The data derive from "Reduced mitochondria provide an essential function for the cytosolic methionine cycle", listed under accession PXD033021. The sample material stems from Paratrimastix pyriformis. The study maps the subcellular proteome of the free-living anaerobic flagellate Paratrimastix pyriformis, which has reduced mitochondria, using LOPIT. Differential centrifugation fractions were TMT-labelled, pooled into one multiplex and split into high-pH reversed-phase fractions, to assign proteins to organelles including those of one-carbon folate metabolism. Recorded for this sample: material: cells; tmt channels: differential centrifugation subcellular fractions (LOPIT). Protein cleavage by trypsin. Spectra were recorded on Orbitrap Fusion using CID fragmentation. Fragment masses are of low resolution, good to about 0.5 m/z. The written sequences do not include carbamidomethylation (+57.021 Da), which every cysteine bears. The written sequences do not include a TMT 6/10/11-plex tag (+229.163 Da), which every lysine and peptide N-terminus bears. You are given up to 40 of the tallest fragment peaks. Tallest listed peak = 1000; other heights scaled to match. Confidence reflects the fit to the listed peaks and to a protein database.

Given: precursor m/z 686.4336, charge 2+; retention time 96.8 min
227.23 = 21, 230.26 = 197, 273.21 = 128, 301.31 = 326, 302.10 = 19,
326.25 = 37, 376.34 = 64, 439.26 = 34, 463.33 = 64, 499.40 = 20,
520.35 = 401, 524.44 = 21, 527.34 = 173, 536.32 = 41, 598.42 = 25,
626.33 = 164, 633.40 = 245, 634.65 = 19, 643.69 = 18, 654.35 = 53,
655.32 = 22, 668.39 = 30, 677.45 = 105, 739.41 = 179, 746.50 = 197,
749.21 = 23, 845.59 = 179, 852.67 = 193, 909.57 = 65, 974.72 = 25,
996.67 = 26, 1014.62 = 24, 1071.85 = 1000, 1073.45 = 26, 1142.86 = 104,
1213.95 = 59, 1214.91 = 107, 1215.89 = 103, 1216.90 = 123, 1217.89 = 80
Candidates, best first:
1. APEVLLGSK (almost certain, 99%)
Elemental formula: C57[13C]8H112N12[15N]2O17; Monoisotopic mass: 1370.8539 Da; Error: -0.9 ppm; Backbone bonds with an ion: 8 of 8; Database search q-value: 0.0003; Order not fixed by the main ion series: none
Peak annotations: 1071.85 = y8, 520.35 = y3, 301.31 = b1, 633.40 = y4, 746.50 = y5, 852.67 = b6, 845.59 = y6, 739.41 = b5, 527.34 = b3, 626.33 = b4, 273.21 = a1, 677.45 = precursor-H2O++, 909.57 = b7, 376.34 = y1, 463.33 = y2, 536.32 = y8++, 996.67 = b8, 974.72 = y7, 598.42 = a4, 499.40 = a3